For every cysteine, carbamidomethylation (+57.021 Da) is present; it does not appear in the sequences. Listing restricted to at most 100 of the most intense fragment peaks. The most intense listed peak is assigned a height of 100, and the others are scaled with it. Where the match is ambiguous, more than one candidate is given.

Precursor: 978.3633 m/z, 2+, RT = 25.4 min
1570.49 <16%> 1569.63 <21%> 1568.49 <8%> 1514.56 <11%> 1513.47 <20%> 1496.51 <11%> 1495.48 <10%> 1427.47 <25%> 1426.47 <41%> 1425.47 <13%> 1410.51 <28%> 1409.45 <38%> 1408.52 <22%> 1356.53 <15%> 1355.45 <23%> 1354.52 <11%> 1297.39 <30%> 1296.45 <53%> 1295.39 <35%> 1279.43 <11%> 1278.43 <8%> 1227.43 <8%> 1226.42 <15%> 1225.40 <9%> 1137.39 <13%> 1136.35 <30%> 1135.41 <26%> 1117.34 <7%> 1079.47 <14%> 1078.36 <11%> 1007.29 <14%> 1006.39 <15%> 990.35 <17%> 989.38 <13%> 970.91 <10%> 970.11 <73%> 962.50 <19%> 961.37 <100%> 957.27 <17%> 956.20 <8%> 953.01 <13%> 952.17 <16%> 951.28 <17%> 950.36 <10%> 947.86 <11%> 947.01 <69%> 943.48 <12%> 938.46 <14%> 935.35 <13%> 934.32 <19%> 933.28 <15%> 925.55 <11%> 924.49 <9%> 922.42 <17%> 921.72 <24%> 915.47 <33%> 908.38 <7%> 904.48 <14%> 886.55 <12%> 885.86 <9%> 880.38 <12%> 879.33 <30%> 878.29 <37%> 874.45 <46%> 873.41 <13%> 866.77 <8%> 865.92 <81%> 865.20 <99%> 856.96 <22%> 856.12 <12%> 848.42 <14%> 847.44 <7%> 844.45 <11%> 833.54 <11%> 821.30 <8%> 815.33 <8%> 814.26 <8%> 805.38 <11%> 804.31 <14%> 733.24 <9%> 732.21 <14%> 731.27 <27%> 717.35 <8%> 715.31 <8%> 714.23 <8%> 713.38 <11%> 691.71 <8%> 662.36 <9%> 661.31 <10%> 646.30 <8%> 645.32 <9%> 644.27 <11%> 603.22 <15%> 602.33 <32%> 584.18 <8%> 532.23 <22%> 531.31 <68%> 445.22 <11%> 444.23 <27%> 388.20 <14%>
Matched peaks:
* 388.20 = b3
* 444.23 = y3
* 531.31 = y4
* 532.23 = y4+i
* 584.18 = y5-18
* 602.33 = y5
* 603.22 = y5+i
* 644.27 = b5-17
* 661.31 = b5
* 731.27 = y6
* 732.21 = y6+i
* 804.31 = b6-17
* 821.30 = b6
* 865.20 = y13(2+)
* 878.29 = y7
* 933.28 = b7-17
* 950.36 = b7
* 989.38 = y8-17
* 1006.39 = y8
* 1078.36 = b8
* 1117.34 = y9-18
* 1135.41 = y9
* 1225.40 = b9
* 1278.43 = y10-17
* 1295.39 = y10
* 1354.52 = b10
* 1408.52 = y11
* 1425.47 = b11
* 1568.49 = y12
Proposed peptide: NLCCLCEQM(ox)EASCQH [99%]
Chemical formula: C73H118N24O29S5 | Calculated monoisotopic mass: 1954.7100 Da | Explained intensity: 30% | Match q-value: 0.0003

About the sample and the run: Sample details: run type: standard; material: synthetic tryptic peptide pool. Instrument: Orbitrap Fusion ETD (fragmentation by CID). Fragment m/z values are accurate only to about 0.5. These are synthetic peptides, not a digest.